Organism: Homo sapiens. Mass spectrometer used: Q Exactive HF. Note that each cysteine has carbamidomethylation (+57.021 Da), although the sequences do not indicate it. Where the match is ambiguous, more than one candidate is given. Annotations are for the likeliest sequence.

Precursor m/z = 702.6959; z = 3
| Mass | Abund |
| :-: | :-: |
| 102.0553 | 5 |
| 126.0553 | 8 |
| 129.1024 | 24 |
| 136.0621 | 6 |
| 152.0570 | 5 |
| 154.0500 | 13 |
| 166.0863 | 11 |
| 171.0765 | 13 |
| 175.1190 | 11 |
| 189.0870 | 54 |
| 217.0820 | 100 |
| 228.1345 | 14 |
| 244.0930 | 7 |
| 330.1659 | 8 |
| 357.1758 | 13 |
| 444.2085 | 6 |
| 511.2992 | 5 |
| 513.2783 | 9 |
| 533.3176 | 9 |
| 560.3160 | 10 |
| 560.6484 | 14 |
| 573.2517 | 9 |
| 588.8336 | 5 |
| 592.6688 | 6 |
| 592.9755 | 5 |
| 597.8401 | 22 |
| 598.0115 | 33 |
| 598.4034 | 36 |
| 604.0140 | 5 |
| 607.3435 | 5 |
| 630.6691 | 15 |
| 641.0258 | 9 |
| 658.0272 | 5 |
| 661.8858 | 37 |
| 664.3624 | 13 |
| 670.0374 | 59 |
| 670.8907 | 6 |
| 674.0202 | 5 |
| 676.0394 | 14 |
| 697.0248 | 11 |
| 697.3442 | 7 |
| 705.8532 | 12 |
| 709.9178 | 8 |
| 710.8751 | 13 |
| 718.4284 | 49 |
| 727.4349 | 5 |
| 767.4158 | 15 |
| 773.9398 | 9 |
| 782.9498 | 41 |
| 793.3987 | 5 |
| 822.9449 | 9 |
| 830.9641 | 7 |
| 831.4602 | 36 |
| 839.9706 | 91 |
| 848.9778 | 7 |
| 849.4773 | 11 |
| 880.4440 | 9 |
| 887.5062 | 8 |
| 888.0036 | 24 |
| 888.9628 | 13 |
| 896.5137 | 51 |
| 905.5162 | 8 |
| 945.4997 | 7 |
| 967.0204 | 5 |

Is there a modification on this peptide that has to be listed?
Reportable modification: yes; phosphorylation on S12.

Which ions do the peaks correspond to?
m/z 598.4034: y5
m/z 710.8751: y11^2
m/z 767.4158: y12^2 +I
m/z 888.9628: y14^2 +NE
m/z 592.9755: y14^3
m/z 945.4997: y15^2 +L
m/z 630.6691: y15^3
m/z 217.0820: b2 +SE
m/z 330.1659: b3 +L
m/z 444.2085: b4 +N
m/z 573.2517: b5 +E
m/z 129.1024: y1-H2O
m/z 533.3176: y9-H3PO4^2
m/z 597.8401: y10-H3PO4^2
m/z 661.8858: y11-H3PO4^2
m/z 718.4284: y12-H3PO4^2
m/z 782.9498: y13-H3PO4^2
m/z 839.9706: y14-H3PO4^2
m/z 880.4440: y14-NH3^2
m/z 896.5137: y15-H3PO4^2
m/z 705.8532: b12-H3PO4^2
m/z 189.0870: a2
m/z 670.0374: parent-H3PO4^3
m/z 697.0248: parent-NH3^3
m/z 228.1345: LN internal
m/z 244.0930: NE internal
m/z 357.1758: ELN internal
m/z 102.0553: Imm-E

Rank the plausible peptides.
SELNEIKENQRS[Phospho]PVRVK (99%)